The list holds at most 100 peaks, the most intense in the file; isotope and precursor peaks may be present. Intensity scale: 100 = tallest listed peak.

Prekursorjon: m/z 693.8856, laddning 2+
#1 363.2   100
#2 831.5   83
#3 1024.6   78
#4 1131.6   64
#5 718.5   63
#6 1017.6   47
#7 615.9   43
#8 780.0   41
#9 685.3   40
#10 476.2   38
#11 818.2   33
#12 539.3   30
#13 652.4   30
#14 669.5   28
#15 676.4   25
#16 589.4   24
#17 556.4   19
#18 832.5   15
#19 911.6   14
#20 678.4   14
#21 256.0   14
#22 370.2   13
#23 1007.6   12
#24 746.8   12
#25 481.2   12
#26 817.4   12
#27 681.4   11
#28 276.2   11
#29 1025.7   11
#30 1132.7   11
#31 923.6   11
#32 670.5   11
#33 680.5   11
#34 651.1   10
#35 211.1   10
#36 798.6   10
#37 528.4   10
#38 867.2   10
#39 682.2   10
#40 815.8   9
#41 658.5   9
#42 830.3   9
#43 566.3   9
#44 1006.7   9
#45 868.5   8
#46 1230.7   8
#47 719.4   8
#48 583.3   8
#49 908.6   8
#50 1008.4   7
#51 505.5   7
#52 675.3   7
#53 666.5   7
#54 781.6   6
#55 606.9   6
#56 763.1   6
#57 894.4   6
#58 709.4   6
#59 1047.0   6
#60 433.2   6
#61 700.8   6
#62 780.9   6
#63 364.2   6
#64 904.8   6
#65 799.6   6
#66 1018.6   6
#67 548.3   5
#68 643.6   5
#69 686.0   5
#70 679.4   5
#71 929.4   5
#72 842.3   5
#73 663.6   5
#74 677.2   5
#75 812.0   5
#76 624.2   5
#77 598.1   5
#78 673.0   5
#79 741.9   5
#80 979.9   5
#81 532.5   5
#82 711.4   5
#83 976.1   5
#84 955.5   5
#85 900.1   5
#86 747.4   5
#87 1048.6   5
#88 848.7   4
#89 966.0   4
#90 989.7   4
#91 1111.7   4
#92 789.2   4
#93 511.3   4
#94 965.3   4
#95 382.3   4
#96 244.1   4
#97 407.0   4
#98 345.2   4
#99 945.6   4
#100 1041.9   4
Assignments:
276.2: y2+
345.2: y3-H2O+
363.2: y3+
364.2: y3+ M+1
370.2: b4+
476.2: y4+
528.4: a5+
539.3: b5-NH3+
556.4: b5+
566.3: y9++
589.4: y5+
615.9: y10++
652.4: b6-NH3+
669.5: b6+
670.5: b6+ M+1
685.3: p-H2O++
718.5: y6+
719.4: y6+ M+1
831.5: y7+
832.5: y7+ M+1
894.4: b8-NH3+
911.6: b8+
1006.7: b9-H2O+
1007.6: b9-NH3+
1008.4: b9-NH3+ M+1
1017.6: y8+
1018.6: y8+ M+1
1024.6: b9+
1025.7: b9+ M+1
1111.7: b10+
1131.6: y9+
1132.7: y9+ M+1
1230.7: y10+
Peptide call: GVVNWLELLSEK [secure, 99%]
Modifications: none
Intensity explained: 62%
Protein match: Uncharacterized protein (Tb06.3A7.700, Q585C7)
Location: 457-468

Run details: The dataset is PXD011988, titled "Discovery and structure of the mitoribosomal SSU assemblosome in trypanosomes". Taxon: Trypanosoma brucei brucei TREU927. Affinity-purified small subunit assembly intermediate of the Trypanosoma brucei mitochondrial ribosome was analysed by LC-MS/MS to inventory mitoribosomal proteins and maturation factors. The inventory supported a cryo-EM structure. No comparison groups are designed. Reduction (TCEP), alkylation (iodoacetamide), Lys-C and trypsin digestion, Sep-Pak tC18 cleanup; LC-MS/MS on LTQ Orbitrap Elite, 120,000 resolution MS1, ion trap fragmentation. Recorded for this sample: strain: TREU927; material: affinity-purified mitoribosomal small subunit assembly intermediate. Digestion of the proteins employed trypsin. The instrument used was LTQ Orbitrap Elite. Fragment tolerance: 0.5 m/z.